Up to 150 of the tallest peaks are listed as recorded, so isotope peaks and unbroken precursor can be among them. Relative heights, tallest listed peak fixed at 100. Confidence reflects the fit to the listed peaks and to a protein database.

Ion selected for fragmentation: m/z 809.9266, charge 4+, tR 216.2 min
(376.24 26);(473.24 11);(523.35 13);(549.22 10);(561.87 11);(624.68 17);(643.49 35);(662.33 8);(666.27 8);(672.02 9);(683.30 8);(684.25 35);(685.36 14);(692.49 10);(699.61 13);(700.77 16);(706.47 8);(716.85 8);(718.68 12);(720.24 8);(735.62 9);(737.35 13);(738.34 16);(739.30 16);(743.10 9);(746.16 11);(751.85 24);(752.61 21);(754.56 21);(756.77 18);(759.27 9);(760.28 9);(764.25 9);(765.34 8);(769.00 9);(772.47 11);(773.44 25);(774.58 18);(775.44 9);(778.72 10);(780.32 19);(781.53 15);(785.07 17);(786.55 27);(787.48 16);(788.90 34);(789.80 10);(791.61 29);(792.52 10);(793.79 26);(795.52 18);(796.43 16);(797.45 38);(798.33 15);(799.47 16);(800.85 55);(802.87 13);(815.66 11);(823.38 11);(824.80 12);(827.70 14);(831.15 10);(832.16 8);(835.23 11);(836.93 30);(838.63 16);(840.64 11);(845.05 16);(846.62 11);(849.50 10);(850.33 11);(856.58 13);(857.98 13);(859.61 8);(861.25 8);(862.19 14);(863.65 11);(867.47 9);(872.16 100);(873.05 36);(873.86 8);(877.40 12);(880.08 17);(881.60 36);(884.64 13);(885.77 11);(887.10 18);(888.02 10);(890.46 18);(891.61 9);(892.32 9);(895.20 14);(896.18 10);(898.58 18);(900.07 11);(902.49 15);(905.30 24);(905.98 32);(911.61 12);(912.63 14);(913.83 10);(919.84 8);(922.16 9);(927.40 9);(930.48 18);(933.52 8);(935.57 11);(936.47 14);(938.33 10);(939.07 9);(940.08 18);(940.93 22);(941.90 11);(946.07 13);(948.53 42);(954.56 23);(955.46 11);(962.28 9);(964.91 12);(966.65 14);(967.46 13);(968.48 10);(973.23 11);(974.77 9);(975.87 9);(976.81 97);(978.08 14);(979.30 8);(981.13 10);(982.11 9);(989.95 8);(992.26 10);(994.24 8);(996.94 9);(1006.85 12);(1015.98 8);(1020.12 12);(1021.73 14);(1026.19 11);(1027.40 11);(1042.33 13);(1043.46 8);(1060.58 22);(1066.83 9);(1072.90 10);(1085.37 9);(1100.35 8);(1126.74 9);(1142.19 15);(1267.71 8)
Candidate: [+229.1629]-SEDILDYGPFK[+229.1629]DIPAYSQDTFK[+229.1629]
Match probability: 99%
Elemental formula: C141[13C]12H229N28[15N]3O45 | Monoisotopic mass: 3235.6897 Da | Precursor error: -3.8 ppm | Cleavages seen: 9 of 21 | Residues the ladder does not order: S1-D6, Y7-D12, P14-A15, D19-T20
Explained peaks:
mz,ion
376.24,y1
523.35,y2
739.30,y4
867.47,y5
954.56,y6
643.49,y9 2+
902.49,b6
919.84,b12 2+
976.81,b13 2+
1060.58,b15 2+
1142.19,b16 2+
1100.35,y7-NH3
1267.71,y9-H2O
955.46,y6 isotope

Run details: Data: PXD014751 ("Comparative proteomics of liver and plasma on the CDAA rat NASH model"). Organism: Rattus norvegicus. Experimental condition: strain: Han Wistar (RjHan:WI); time: 12 weeks on diet; diet: CDAA and CSAA animals mixed in one TMT plex. The protease here was trypsin. Instrument: Orbitrap Fusion Lumos (fragmentation by CID). Fragment masses are of low resolution, good to about 0.5 m/z.